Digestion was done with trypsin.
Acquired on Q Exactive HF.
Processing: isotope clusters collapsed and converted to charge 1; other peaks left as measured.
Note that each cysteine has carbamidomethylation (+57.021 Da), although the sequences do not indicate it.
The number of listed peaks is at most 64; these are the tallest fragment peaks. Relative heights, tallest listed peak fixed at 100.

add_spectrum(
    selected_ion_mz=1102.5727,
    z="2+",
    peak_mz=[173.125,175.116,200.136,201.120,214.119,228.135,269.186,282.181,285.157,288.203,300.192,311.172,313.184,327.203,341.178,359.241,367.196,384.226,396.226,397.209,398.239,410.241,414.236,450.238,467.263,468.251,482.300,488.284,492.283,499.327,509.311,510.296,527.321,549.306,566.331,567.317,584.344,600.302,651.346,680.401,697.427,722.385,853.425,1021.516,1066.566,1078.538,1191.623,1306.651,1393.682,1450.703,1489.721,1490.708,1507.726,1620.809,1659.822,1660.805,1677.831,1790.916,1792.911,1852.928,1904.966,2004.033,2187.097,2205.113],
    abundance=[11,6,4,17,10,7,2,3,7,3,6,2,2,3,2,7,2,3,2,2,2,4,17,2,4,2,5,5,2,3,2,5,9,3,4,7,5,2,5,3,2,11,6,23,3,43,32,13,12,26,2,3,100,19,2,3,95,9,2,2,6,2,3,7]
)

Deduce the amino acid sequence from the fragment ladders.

Precursor m/z 1102.5727 at 2+ works out to 2203.131 Da neutral mass.

y series, read from the C-terminus, starting from water plus a proton (19.018):
y2 288.203: +269.185 = a mass that would fit L/I + R
y3 359.241: +71.038 = A
y4 488.284: +129.043 = E
y5 651.346: +163.062 = Y
y6 722.385: +71.039 = A
y7 853.425: +131.040 = M
y9 1021.516: +168.091 = a mass that would fit A + P
y10 1078.538: +57.022 = G
y11 1191.623: +113.085 = L/I
y12 1306.651: +115.028 = D
y13 1393.682: +87.031 = S
y14 1450.703: +57.021 = G
y15 1507.726: +57.023 = G
y16 1620.809: +113.083 = L/I
y17 1677.831: +57.022 = G
y18 1790.916: +113.085 = L/I
y19 1904.966: +114.050 = N
y20 2004.033: +99.067 = V
Spacing between the final y ion and MH+: 200.11 = a mass that would fit L/I + S, or T + V

b series, N-terminal residue first, counted from a proton (1.007):
b(n) 300.192: +299.185 = a gap, not read here
b(n) 414.236: +114.044 = N
b(n) 527.321: +113.085 = L/I
b(n) 584.344: +57.023 = G
b(n) 697.427: +113.083 = L/I

That gives (200.11 Da)VNLGLGGSDLG(168.091 Da)MAYEA(269.185 Da); these steps do not settle the rest. Any L could be I.

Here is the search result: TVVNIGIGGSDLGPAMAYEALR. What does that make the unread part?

- TV: calculated 200.116, observed 200.11
- PA: calculated 168.090, observed 168.091
- LR: calculated 269.185, observed 269.185
Whole peptide: calculated 2203.131 Da, measured 2203.131.

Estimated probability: 99%
Fragment ions: 288.203 -> y2, 359.241 -> y3, 488.284 -> y4, 651.346 -> y5, 722.385 -> y6, 853.425 -> y7, 1021.516 -> y9, 1078.538 -> y10, 1191.623 -> y11, 1306.651 -> y12, 1393.682 -> y13, 1450.703 -> y14, 1507.726 -> y15, 1620.809 -> y16, 1677.831 -> y17, 1790.916 -> y18, 1904.966 -> y19, 2004.033 -> y20, 300.192 -> b3, 414.236 -> b4, 527.321 -> b5, 584.344 -> b6, 697.427 -> b7, 1489.721 -> y15-H2O, 1490.708 -> y15-NH3, 1659.822 -> y17-H2O, 1660.805 -> y17-NH3, 282.181 -> b3-H2O, 396.226 -> b4-H2O, 397.209 -> b4-NH3, 509.311 -> b5-H2O, 510.296 -> b5-NH3, 566.331 -> b6-H2O, 567.317 -> b6-NH3, 680.401 -> b7-NH3, 499.327 -> a5, 214.119 -> int VN, 228.135 -> int NI, 285.157 -> int NIG, 327.203 -> int VNI, 384.226 -> int VNIG, 398.239 -> int NIGI